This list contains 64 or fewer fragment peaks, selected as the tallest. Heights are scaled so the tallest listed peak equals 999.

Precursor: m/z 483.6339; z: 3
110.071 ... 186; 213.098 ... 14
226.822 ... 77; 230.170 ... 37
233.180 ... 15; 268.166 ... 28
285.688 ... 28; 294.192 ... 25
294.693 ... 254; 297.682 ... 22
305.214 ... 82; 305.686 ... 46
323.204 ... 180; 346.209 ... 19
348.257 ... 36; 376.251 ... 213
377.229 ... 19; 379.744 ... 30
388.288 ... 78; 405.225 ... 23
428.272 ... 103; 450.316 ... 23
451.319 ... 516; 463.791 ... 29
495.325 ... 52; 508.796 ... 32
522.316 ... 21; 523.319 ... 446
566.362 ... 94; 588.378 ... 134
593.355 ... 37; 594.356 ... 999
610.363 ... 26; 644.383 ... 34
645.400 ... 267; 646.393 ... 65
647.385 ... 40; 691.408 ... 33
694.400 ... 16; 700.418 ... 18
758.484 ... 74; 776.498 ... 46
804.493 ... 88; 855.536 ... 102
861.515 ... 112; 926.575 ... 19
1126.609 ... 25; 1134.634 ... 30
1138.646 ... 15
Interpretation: [TMTpro]-AFAPLGHK[TMTpro]
Estimated confidence: very high
Mods: a TMTpro tag on the N-terminus and a TMTpro tag on K8; Error: +0.1 ppm; Organism: Bdellovibrio bacteriovorus; Neutral mass: 1447.880 Da
Identified fragments:
m/z 594.356: b3
m/z 451.319: y1
m/z 523.319: b2
m/z 645.400: y3
m/z 294.693: y2 2+
m/z 376.251: b1
m/z 110.071: imm(H)
m/z 323.204: y3 2+
m/z 588.378: y2
m/z 861.515: b6
m/z 428.272: y5 2+
m/z 855.536: y5
m/z 566.362: a3
m/z 804.493: b5
m/z 305.214: whole tag
m/z 758.484: y4
m/z 495.325: a2
m/z 776.498: a5
m/z 348.257: a1
m/z 691.408: b4
m/z 379.744: y4 2+
m/z 463.791: y6 2+
m/z 268.166: int PLG
m/z 405.225: int PLGH
m/z 926.575: y6

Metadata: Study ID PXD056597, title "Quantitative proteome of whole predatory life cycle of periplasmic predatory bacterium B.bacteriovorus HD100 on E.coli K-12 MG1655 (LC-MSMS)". Sample source (organism): Bdellovibrio bacteriovorus HD100. Recorded for this sample: strain: HD100 and K-12 MG1655; material: cell pellet; genotype: wild type; medium: Ca/HEPES buffer. Enzyme used for proteolysis: trypsin. Mass spectrometer: Orbitrap Fusion Lumos.